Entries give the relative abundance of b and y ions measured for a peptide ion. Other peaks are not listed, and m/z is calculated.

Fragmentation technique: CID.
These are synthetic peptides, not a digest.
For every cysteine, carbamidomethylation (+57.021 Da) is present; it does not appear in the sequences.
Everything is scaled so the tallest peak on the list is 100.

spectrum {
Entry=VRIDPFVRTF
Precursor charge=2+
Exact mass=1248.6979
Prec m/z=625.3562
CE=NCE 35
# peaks
m/z 256.177: 3 <b2>
m/z 369.261: 1 <b3>
m/z 423.235: 1 <y3>
m/z 484.288: 100 <b4>
m/z 492.293: 6 <b8^2>
m/z 522.303: 1 <y4>
m/z 542.817: 3 <b9^2>
m/z 575.822: 1 <y9^2>
m/z 581.341: 2 <b5>
m/z 728.409: 2 <b6>
m/z 766.425: 98 <y6>
m/z 827.477: 2 <b7>
m/z 881.452: 1 <y7>
m/z 994.536: 4 <y8>
}

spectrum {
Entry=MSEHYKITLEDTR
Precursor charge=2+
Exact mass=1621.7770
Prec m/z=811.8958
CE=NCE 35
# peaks
m/z 276.167: 75 <y2>
m/z 391.194: 7 <y3>
m/z 485.181: 13 <b4>
m/z 520.236: 8 <y4>
m/z 569.809: 4 <y9^2>
m/z 633.320: 15 <y5>
m/z 638.338: 38 <y10^2>
m/z 648.245: 42 <b5>
m/z 674.316: 1 <b11^2>
m/z 702.859: 14 <y11^2>
m/z 724.840: 2 <b12^2>
m/z 734.368: 58 <y6>
m/z 746.376: 12 <y12^2>
m/z 776.340: 22 <b6>
m/z 847.452: 59 <y7>
m/z 889.424: 20 <b7>
m/z 975.547: 74 <y8>
m/z 990.471: 9 <b8>
m/z 1103.555: 7 <b9>
m/z 1138.610: 52 <y9>
m/z 1232.598: 11 <b10>
m/z 1275.669: 4 <y10>
m/z 1347.625: 100 <b11>
m/z 1404.712: 1 <y11>
m/z 1448.673: 3 <b12>
}

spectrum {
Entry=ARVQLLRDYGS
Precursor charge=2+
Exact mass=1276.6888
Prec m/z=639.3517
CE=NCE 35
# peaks
m/z 228.146: 3 <b2>
m/z 327.214: 3 <b3>
m/z 419.275: 9 <b7^2>
m/z 441.162: 13 <y4>
m/z 455.272: 4 <b4>
m/z 476.788: 100 <b8^2>
m/z 558.320: 4 <b9^2>
m/z 568.357: 6 <b5>
m/z 586.830: 16 <b10^2>
m/z 597.263: 6 <y5>
m/z 603.833: 5 <y10^2>
m/z 681.441: 8 <b6>
m/z 710.347: 6 <y6>
m/z 823.431: 8 <y7>
m/z 951.489: 6 <y8>
m/z 952.569: 3 <b8>
m/z 1050.558: 13 <y9>
}

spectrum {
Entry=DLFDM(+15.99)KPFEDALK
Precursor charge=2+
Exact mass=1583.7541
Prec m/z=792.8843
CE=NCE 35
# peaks
m/z 331.234: 13 <y3>
m/z 410.216: 7 <y7^2>
m/z 446.261: 10 <y4>
m/z 491.214: 13 <b4>
m/z 547.781: 37 <y9^2>
m/z 575.304: 7 <y5>
m/z 605.295: 17 <y10^2>
m/z 627.771: 3 <b10^2>
m/z 638.249: 13 <b5>
m/z 663.290: 7 <b11^2>
m/z 678.829: 50 <y11^2>
m/z 722.372: 3 <y6>
m/z 735.371: 63 <y12^2>
m/z 766.344: 10 <b6>
m/z 819.425: 100 <y7>
m/z 947.520: 27 <y8>
m/z 1094.555: 30 <y9>
m/z 1139.508: 17 <b9>
m/z 1209.582: 13 <y10>
m/z 1254.535: 17 <b10>
m/z 1325.572: 10 <b11>
m/z 1356.650: 3 <y11>
m/z 1438.656: 13 <b12>
}

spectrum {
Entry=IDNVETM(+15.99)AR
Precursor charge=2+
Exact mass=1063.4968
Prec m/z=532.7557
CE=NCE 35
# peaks
m/z 175.119: 4 <y1>
m/z 229.118: 8 <b2>
m/z 246.156: 7 <y2>
m/z 343.161: 13 <b3>
m/z 393.191: 8 <y3>
m/z 418.700: 14 <y7^2>
m/z 442.230: 23 <b4>
m/z 476.214: 3 <y8^2>
m/z 494.239: 33 <y4>
m/z 571.272: 8 <b5>
m/z 623.282: 100 <y5>
m/z 672.320: 2 <b6>
m/z 722.350: 18 <y6>
m/z 819.355: 5 <b7>
m/z 836.393: 26 <y7>
m/z 890.392: 3 <b8>
m/z 951.420: 8 <y8>
}

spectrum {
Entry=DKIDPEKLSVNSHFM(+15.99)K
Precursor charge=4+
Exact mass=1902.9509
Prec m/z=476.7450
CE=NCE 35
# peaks
m/z 147.113: 8 <y1>
m/z 244.129: 26 <b2>
m/z 260.455: 5 <y6^3>
m/z 276.148: 5 <b7^3>
m/z 289.641: 13 <y4^2>
m/z 294.148: 11 <y2>
m/z 313.843: 13 <b8^3>
m/z 322.488: 8 <y8^3>
m/z 333.157: 13 <y5^2>
m/z 342.854: 5 <b9^3>
m/z 349.671: 8 <b6^2>
m/z 357.213: 58 <b3>
m/z 360.183: 18 <y9^3>
m/z 375.877: 8 <b10^3>
m/z 390.179: 18 <y6^2>
m/z 402.882: 26 <y10^3>
m/z 413.719: 16 <b7^2>
m/z 439.713: 32 <y7^2>
m/z 441.217: 47 <y3>
m/z 478.247: 37 <y12^3>
m/z 483.229: 29 <y8^2>
m/z 488.588: 8 <b13^3>
m/z 513.777: 5 <b9^2>
m/z 516.589: 26 <y13^3>
m/z 537.611: 18 <b14^3>
m/z 539.771: 58 <y9^2>
m/z 554.284: 45 <y14^3>
m/z 563.311: 26 <b10^2>
m/z 569.293: 8 <b5>
m/z 578.276: 24 <y4>
m/z 586.622: 24 <b15^3>
m/z 596.982: 8 <y15^3>
m/z 603.819: 100 <y10^2>
m/z 620.333: 11 <b11^2>
m/z 663.849: 5 <b12^2>
m/z 665.308: 21 <y5>
m/z 668.340: 32 <y11^2>
m/z 698.336: 18 <b6>
m/z 716.866: 68 <y12^2>
m/z 732.378: 8 <b13^2>
m/z 774.380: 13 <y13^2>
m/z 779.350: 18 <y6>
m/z 805.912: 8 <b14^2>
m/z 826.430: 5 <b7>
m/z 830.922: 5 <y14^2>
m/z 878.419: 5 <y7>
m/z 965.451: 5 <y8>
}

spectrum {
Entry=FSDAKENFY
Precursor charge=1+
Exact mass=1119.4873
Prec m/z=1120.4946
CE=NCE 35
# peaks
m/z 350.135: 4 <b3>
m/z 421.172: 10 <b4>
m/z 443.193: 2 <y3>
m/z 549.267: 10 <b5>
m/z 572.235: 2 <y4>
m/z 678.309: 31 <b6>
m/z 700.330: 14 <y5>
m/z 771.367: 28 <y6>
m/z 792.352: 27 <b7>
m/z 886.394: 13 <y7>
m/z 939.421: 100 <b8>
m/z 973.426: 2 <y8>
}

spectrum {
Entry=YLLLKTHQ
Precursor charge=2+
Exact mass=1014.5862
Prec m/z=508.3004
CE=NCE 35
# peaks
m/z 147.076: 4 <y1>
m/z 277.155: 53 <b2>
m/z 284.135: 9 <y2>
m/z 313.685: 2 <y5^2>
m/z 316.213: 2 <b5^2>
m/z 366.736: 5 <b6^2>
m/z 370.227: 59 <y6^2>
m/z 385.183: 20 <y3>
m/z 390.239: 30 <b3>
m/z 426.769: 26 <y7^2>
m/z 435.266: 8 <b7^2>
m/z 513.278: 11 <y4>
m/z 626.362: 56 <y5>
m/z 631.418: 2 <b5>
m/z 732.465: 5 <b6>
m/z 739.446: 100 <y6>
m/z 852.530: 6 <y7>
m/z 869.524: 25 <b7>
}

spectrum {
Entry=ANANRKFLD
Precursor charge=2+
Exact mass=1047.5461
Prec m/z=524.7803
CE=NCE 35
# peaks
m/z 186.087: 12 <b2>
m/z 247.129: 13 <y2>
m/z 257.124: 5 <b3>
m/z 261.650: 13 <y4^2>
m/z 328.185: 1 <b6^2>
m/z 371.167: 3 <b4>
m/z 394.197: 6 <y3>
m/z 396.722: 2 <y6^2>
m/z 401.720: 43 <b7^2>
m/z 432.240: 26 <y7^2>
m/z 458.262: 100 <b8^2>
m/z 489.262: 20 <y8^2>
m/z 655.363: 38 <b6>
m/z 678.393: 3 <y5>
m/z 792.436: 8 <y6>
m/z 802.432: 23 <b7>
m/z 863.473: 13 <y7>
}

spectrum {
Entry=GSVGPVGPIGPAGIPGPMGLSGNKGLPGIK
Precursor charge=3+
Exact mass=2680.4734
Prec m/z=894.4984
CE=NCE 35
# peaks
m/z 301.151: 1 <b4>
m/z 414.271: 5 <y4>
m/z 497.272: 3 <b6>
m/z 527.355: 1 <y5>
m/z 554.293: 6 <b7>
m/z 570.840: 2 <y12^2>
m/z 584.377: 2 <y6>
m/z 651.346: 1 <b8>
m/z 684.887: 1 <y14^2>
m/z 712.472: 1 <y7>
m/z 761.924: 46 <y16^2>
m/z 764.430: 11 <b9>
m/z 818.466: 6 <y17^2>
m/z 821.452: 5 <b10>
m/z 826.515: 8 <y8>
m/z 846.977: 38 <y18^2>
m/z 882.495: 6 <y19^2>
m/z 883.536: 4 <y9>
m/z 931.022: 38 <y20^2>
m/z 959.533: 62 <y21^2>
m/z 970.568: 3 <y10>
m/z 989.541: 3 <b12>
m/z 1016.075: 3 <y22^2>
m/z 1046.563: 3 <b13>
m/z 1049.559: 2 <b24^2>
m/z 1064.601: 100 <y23^2>
m/z 1083.652: 1 <y11>
m/z 1093.112: 84 <y24^2>
m/z 1134.612: 5 <b26^2>
m/z 1140.674: 2 <y12>
m/z 1142.646: 8 <y25^2>
m/z 1159.647: 11 <b14>
m/z 1191.172: 19 <y26^2>
m/z 1211.649: 2 <b28^2>
m/z 1219.683: 9 <y27^2>
m/z 1256.700: 1 <b15>
m/z 1268.191: 3 <b29^2>
m/z 1269.217: 3 <y28^2>
m/z 1522.841: 5 <y16>
}

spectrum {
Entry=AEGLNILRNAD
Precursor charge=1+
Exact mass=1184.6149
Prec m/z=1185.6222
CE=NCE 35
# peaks
m/z 475.226: 1 <y4>
m/z 485.235: 1 <b5>
m/z 588.310: 1 <y5>
m/z 598.320: 3 <b6>
m/z 701.394: 3 <y6>
m/z 711.404: 2 <b7>
m/z 815.437: 3 <y7>
m/z 867.505: 15 <b8>
m/z 928.521: 2 <y8>
m/z 981.548: 14 <b9>
m/z 985.543: 100 <y9>
m/z 1052.585: 34 <b10>
m/z 1114.585: 2 <y10>
}

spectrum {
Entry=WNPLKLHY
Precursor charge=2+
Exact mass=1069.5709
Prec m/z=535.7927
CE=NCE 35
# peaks
m/z 182.081: 3 <y1>
m/z 301.130: 27 <b2>
m/z 319.140: 4 <y2>
m/z 385.732: 13 <y6^2>
m/z 432.224: 6 <y3>
m/z 442.753: 6 <y7^2>
m/z 445.256: 13 <b7^2>
m/z 511.266: 1 <b4>
m/z 560.319: 3 <y4>
m/z 673.403: 3 <y5>
m/z 752.445: 5 <b6>
m/z 770.456: 100 <y6>
m/z 884.499: 2 <y7>
m/z 889.504: 4 <b7>
}

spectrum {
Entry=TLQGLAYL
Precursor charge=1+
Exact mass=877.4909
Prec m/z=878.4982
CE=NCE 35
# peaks
m/z 295.165: 2 <y2>
m/z 343.198: 4 <b3>
m/z 400.219: 2 <b4>
m/z 513.303: 16 <b5>
m/z 536.308: 5 <y5>
m/z 584.340: 55 <b6>
m/z 664.366: 24 <y6>
m/z 747.404: 100 <b7>
}

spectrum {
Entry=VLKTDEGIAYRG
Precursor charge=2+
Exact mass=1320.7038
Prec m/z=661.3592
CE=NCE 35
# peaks
m/z 213.160: 1 <b2>
m/z 232.140: 1 <y2>
m/z 341.255: 4 <b3>
m/z 372.200: 1 <b7^2>
m/z 395.204: 4 <y3>
m/z 442.302: 6 <b4>
m/z 466.241: 15 <y4>
m/z 545.793: 7 <b10^2>
m/z 555.283: 100 <y10^2>
m/z 557.329: 13 <b5>
m/z 579.325: 5 <y5>
m/z 611.825: 15 <y11^2>
m/z 623.843: 15 <b11^2>
m/z 636.346: 19 <y6>
m/z 686.372: 6 <b6>
m/z 743.393: 2 <b7>
m/z 765.389: 21 <y7>
m/z 856.477: 9 <b8>
m/z 880.416: 21 <y8>
m/z 927.515: 3 <b9>
m/z 981.464: 54 <y9>
m/z 1090.578: 2 <b10>
m/z 1109.559: 12 <y10>
}